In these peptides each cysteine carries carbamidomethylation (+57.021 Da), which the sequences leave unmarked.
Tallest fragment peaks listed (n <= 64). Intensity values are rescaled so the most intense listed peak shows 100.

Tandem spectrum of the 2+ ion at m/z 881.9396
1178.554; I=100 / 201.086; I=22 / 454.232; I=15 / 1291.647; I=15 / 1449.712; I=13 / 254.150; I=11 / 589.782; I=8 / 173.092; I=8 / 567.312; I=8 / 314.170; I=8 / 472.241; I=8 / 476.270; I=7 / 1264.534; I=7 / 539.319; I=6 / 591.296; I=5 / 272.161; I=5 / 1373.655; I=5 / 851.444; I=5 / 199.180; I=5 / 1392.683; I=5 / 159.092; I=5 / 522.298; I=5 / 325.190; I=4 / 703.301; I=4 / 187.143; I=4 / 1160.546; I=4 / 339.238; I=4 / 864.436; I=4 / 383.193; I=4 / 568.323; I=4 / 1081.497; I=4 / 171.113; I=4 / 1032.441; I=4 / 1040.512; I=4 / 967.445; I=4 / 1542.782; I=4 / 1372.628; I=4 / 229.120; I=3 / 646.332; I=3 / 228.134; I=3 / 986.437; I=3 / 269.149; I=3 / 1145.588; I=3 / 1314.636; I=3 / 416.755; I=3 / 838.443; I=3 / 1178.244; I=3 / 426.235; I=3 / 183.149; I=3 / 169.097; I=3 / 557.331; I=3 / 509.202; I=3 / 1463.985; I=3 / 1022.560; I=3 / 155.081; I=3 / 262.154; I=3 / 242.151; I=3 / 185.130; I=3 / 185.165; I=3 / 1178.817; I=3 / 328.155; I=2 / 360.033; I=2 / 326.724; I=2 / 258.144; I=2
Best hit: AELGTLPDDFIDSLEK
Confidence in the match: near certain
Chemical formula: C78H123N17O29; Mass error: -1.5 ppm; Intensity explained: 64%; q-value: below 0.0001; Residues whose order the peaks leave open: A1-E2, F10-I11, S13-K16
Annotated peaks: {"1178.554": "y(10)", "201.086": "b(2)", "454.232": "b(5)-H2O", "1291.647": "y(11)", "1449.712": "y(13)", "254.150": "int LGT-H2O", "589.782": "y(10)²⁺", "173.092": "a(2)", "567.312": "b(6)-H2O", "314.170": "b(3)", "472.241": "b(5)", "476.270": "y(4)", "591.296": "y(5)", "272.161": "int LGT", "851.444": "y(7)", "1392.683": "y(12)", "1160.546": "y(10)-H2O", "1081.497": "y(9)", "171.113": "int LG", "229.120": "int ID", "646.332": "y(11)²⁺", "258.144": "y(2)-H2O"}

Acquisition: Taxon: Cricetulus griseus. Sample details: strain: CHO-K1 (monoclonal antibody producing); material: cells; medium: SFM-II; treatment: 37 °C (no shift). The proteins underwent trypsin digestion. Acquisition details: instrument Orbitrap Eclipse, fragmentation HCD.